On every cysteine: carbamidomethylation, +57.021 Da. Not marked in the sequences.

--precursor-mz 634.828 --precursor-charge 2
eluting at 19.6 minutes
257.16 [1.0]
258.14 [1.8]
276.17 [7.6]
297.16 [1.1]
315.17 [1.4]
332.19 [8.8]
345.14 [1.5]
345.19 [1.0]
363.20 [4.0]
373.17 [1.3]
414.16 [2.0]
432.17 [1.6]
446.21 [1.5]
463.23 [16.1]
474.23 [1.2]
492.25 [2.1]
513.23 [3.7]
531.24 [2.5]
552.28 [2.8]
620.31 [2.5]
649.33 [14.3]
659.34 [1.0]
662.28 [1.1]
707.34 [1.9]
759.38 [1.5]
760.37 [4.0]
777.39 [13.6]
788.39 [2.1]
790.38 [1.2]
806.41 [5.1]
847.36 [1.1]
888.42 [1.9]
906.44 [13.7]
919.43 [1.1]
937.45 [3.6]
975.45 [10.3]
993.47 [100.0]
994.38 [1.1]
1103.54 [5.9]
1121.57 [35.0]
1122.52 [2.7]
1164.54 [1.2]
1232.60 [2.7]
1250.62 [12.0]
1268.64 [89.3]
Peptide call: FKSEQSVMGQK - very likely
Chemical formula: C54H89N15O18S
Intensity explained: 90%
Bonds covered: 9 of 10
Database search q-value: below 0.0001
Fragment annotation: 332.19 [y3]; 463.23 [y4]; 649.33 [y6]; 777.39 [y7]; 906.44 [y8]; 993.47 [y9]; 1121.57 [y10]; 276.17 [b2]; 363.20 [b3]; 492.25 [b4]; 620.31 [b5]; 707.34 [b6]; 806.41 [b7]; 937.45 [b8]; 1122.52 [b10]; 257.16 [y2-H2O]; 258.14 [y2-NH3]; 315.17 [y3-NH3]; 446.21 [y4-NH3]; 759.38 [y7-H2O]; 760.37 [y7-NH3]; 975.45 [y9-H2O]; 552.28 [y10-H2O²⁺]; 345.19 [b3-H2O]; 474.23 [b4-H2O]; 788.39 [b7-H2O]; 919.43 [b8-H2O]; 1268.64 [prec]; 345.14 [internal SEQ]; 432.17 [internal SEQS]

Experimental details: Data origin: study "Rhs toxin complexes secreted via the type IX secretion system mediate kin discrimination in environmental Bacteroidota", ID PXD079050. This sample is of Chryseobacterium nematophagum origin. Cleavage enzyme: trypsin. Mass spectrometer used: timsTOF HT.